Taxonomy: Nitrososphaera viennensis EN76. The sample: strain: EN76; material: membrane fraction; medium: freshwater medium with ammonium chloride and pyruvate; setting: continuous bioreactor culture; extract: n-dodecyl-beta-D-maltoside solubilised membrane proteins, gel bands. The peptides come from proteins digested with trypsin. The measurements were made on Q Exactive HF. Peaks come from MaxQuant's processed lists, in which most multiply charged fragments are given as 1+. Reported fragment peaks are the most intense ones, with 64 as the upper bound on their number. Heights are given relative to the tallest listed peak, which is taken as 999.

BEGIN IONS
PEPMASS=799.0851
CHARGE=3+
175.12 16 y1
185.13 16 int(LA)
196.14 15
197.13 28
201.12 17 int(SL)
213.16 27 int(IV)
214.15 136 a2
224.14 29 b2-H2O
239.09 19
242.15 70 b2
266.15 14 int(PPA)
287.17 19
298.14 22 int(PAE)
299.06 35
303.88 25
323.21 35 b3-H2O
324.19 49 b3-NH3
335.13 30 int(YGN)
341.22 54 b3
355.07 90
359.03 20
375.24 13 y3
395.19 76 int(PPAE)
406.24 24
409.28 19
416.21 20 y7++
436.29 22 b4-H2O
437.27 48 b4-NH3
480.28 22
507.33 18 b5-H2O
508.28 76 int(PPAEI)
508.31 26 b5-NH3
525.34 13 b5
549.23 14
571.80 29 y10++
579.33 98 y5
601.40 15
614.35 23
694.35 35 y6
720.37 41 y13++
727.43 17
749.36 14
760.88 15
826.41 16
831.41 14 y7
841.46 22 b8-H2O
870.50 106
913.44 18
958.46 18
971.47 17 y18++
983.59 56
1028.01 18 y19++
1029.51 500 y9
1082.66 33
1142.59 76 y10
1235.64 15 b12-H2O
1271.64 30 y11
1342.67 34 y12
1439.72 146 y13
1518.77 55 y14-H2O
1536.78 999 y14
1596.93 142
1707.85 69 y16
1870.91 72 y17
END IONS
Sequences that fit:
1. QIVLAYGNPPAEIPTHDFGSLR (99%)
PTMs: none; Calculated monoisotopic mass: 2394.2332 Da; Precursor error: +0.1 ppm; Intensity explained: 79%; Bonds covered: 16 of 21; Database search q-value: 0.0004; Taxon: Nitrososphaera viennensis; Measured neutral mass: 2394.233 Da